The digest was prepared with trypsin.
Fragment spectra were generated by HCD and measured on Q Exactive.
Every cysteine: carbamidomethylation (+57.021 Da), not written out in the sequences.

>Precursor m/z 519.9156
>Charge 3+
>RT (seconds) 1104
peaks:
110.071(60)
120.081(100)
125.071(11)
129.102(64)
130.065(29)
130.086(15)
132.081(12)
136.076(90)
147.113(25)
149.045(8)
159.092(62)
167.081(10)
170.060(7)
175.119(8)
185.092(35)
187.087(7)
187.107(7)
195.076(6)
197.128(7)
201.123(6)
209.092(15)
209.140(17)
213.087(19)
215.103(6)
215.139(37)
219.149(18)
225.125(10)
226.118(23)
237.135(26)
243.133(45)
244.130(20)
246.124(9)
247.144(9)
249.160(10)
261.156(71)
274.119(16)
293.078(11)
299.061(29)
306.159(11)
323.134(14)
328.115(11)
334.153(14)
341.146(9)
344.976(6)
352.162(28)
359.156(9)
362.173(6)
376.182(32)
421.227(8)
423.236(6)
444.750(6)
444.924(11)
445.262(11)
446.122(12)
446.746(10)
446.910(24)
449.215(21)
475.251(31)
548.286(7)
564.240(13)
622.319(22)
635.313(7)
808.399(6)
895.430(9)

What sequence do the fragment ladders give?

The 3+ precursor ion, m/z 519.9156, has neutral mass 1556.725 Da.

y series, read from the C-terminus, starting from water plus a proton (19.018):
y1 147.113: +128.095 = K
y2 261.156: +114.043 = N
y3 376.182: +115.026 = D
y4 475.251: +99.069 = V
y5 622.319: +147.068 = F
y6 808.399: +186.080 = W
y7 895.430: +87.031 = S
Remaining mass between the last y ion and MH+: 662.30 = a gap (residues unknown)

From the N-terminus, the b series, with one proton (1.007) as its origin:
b2 213.087: +212.080 = possibly D + P (order not shown)
b3 328.115: +115.028 = D
b5 564.240: +236.125 = possibly H + V (order not shown)

Joining the ladders at b 564.240 and y 895.430: 99.07 = V

So far the sequence reads [212.080 Da]D[236.125 Da]VSWFVDNK, with masses in place of the unread parts.

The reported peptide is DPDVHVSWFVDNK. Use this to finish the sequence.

Gap 212.080 -> DP (212.080)
Gap 236.125 -> VH (236.127)
Calculated mass 1556.726 Da; observed 1556.725 Da.

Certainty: secure
Fragment annotation: [(110.07, "Imm-H"), (120.08, "Imm-F"), (129.10, "y1-H2O"), (130.09, "y1-NH3"), (147.11, "y1"), (159.09, "Imm-W"), (185.09, "a2"), (187.11, "int(VS)"), (195.08, "b2-H2O"), (209.14, "int(VH-CO)"), (213.09, "b2"), (215.10, "int(DV)"), (219.15, "int(FV-CO)"), (237.14, "int(VH)"), (244.13, "y2-NH3"), (246.12, "int(SW-CO)"), (247.14, "int(FV)"), (261.16, "y2"), (274.12, "int(SW)"), (306.16, "int(WF-CO)"), (328.12, "b3"), (334.15, "int(WF)"), (352.16, "int(DVH)"), (359.16, "y3-NH3"), (362.17, "int(FVD)"), (376.18, "y3"), (423.24, "int(VHVS)"), (449.22, "int(PDVH)"), (475.25, "y4"), (548.29, "int(PDVHV)"), (564.24, "b5"), (622.32, "y5"), (635.31, "int(PDVHVS)"), (808.40, "y6"), (895.43, "y7")]